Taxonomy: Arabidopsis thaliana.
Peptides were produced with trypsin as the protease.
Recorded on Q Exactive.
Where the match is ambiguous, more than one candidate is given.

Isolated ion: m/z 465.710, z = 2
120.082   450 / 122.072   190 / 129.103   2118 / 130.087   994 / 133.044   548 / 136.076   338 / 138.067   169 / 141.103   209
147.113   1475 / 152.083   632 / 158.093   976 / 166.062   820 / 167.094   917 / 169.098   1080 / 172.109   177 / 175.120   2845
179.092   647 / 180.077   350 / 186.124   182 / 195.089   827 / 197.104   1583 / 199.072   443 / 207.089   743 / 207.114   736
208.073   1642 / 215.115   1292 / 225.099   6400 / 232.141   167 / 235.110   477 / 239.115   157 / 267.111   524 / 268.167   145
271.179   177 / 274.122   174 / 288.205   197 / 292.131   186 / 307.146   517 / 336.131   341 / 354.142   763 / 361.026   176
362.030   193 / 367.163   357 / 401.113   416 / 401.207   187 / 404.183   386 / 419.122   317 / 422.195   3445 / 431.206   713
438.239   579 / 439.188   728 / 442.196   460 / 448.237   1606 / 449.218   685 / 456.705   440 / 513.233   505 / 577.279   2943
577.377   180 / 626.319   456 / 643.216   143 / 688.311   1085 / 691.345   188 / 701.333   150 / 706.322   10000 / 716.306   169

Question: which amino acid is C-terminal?
It is arginine (R).

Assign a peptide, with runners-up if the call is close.
  SHEEC[Carbamidomethyl]LR: 0.99

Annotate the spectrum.
133.044 (immonium C(cam)); 158.093 (y1-NH3); 175.120 (y1); 197.104 (a2); 207.089 (b2-H2O); 225.099 (b2); 239.115 (int. HE-CO); 267.111 (int. HE); 271.179 (y2-NH3); 274.122 (int. C[Carbamidomethyl]L); 288.205 (y2); 336.131 (b3-H2O); 354.142 (b3); 401.113 (int. EEC[Carbamidomethyl]-H2O); 419.122 (int. EEC[Carbamidomethyl]); 422.195 (y6 2+); 431.206 (y3-NH3); 448.237 (y3); 456.705 (p-H2O 2+); 577.279 (y4); 643.216 (b5); 688.311 (y5-H2O); 706.322 (y5)

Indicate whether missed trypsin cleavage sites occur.
Missed cleavages: none.

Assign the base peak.
The peak at m/z 706.322 is y5: the last 5 residues (EECLR), charge 1+.

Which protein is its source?
Ribokinase (RBSK, A1A6H3), residues 340 to 346 (not unique: other genes encoding it, 3).